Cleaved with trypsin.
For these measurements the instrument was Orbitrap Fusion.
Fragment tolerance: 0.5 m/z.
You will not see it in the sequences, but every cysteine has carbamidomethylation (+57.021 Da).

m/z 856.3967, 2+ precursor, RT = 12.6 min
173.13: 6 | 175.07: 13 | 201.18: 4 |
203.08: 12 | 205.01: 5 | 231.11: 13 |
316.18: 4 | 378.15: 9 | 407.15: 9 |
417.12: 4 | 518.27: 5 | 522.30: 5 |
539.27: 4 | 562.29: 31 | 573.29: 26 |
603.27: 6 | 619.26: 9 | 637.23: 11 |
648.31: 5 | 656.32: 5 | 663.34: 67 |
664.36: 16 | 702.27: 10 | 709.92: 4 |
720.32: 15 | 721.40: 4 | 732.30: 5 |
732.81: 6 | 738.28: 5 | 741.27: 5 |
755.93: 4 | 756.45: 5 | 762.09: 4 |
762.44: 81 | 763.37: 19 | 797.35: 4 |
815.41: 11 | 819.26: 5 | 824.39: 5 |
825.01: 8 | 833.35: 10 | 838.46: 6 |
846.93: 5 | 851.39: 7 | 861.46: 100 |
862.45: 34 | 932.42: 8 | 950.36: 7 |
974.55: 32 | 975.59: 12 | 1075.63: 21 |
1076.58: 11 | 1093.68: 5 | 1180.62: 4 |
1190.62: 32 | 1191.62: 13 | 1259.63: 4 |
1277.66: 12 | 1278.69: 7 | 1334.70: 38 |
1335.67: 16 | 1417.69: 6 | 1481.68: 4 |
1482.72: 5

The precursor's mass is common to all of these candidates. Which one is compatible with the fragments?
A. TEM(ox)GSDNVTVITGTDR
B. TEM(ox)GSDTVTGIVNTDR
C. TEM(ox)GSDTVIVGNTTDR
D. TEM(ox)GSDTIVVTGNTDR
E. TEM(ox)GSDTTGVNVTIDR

D fits best. Counting the matched b and y ions gives 12 for A, 13 for B, 16 for C, 19 for D and 14 for E.

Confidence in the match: 99%
Peak assignments: 175.07 -> y1 | 203.08 -> a2 | 231.11 -> b2 | 378.15 -> b3 | 407.15 -> a4 | 417.12 -> b4-H2O | 522.30 -> b5 | 562.29 -> y5 | 619.26 -> b6-H2O | 637.23 -> b6 | 663.34 -> y6 | 664.36 -> y6 13C | 720.32 -> b7-H2O | 721.40 -> b7-H2O 13C | 738.28 -> b7 | 741.27 -> y14++ | 762.44 -> y7 | 763.37 -> y7 13C | 833.35 -> b8-H2O | 851.39 -> b8 | 861.46 -> y8 | 862.45 -> y8 13C | 932.42 -> b9-H2O | 950.36 -> b9 | 974.55 -> y9 | 975.59 -> y9 13C | 1075.63 -> y10 | 1076.58 -> y10 13C | 1190.62 -> y11 | 1191.62 -> y11 13C | 1259.63 -> y12-H2O | 1277.66 -> y12 | 1278.69 -> y12 13C | 1334.70 -> y13 | 1335.67 -> y13 13C | 1481.68 -> y14